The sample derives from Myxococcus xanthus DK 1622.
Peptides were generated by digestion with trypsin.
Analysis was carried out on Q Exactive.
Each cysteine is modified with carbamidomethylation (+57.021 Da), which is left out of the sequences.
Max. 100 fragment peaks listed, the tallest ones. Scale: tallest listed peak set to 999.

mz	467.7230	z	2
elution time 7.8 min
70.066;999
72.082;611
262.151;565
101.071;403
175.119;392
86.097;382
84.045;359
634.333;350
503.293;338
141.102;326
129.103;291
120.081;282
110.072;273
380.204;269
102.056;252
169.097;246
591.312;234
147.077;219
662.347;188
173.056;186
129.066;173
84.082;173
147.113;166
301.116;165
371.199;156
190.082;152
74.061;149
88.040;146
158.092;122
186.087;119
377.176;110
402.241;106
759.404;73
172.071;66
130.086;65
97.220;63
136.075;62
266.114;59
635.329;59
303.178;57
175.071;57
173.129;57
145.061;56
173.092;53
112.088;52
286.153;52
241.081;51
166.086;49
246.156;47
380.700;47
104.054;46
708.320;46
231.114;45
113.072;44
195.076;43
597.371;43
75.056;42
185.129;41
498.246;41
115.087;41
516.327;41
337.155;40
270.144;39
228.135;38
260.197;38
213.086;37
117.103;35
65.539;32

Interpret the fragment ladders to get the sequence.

With m/z 467.7230 and charge 2+, the precursor has a neutral mass of 933.431 Da.

Here is the y series, read from the C-terminus and starting from water plus a proton (19.018):
y1 175.119: +156.101 = R
y2 303.178: +128.059 = Q
y3 402.241: +99.063 = V
y4 503.293: +101.052 = T
y5 634.333: +131.040 = M
Going from the last y ion to the whole peptide (MH+): 300.11 = a gap that fits H + Y, or N + W (order open)

Reading from the N-terminal end, the b series starts at a proton (1.007):
b2 173.056: +172.049 = a gap that fits D + G (order open)
b3 301.116: +128.060 = Q

The steps fix <172.049>QMTVQR, where a mass stands for residues that they leave open.

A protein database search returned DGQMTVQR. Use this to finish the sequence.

- DG: calculated 172.048, observed 172.049
Total: 933.434 Da calculated, 933.431 Da from the precursor.

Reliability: 0.99
Fragment annotation:
175.119: y1
303.178: y2
402.241: y3
503.293: y4
634.333: y5
173.056: b2
301.116: b3
158.092: y1-NH3
286.153: y2-NH3
88.040: a1
145.061: a2
72.082: immonium V
74.061: immonium T
84.045: immonium Q-NH3
101.071: immonium Q
104.054: immonium M
112.088: immonium R-NH3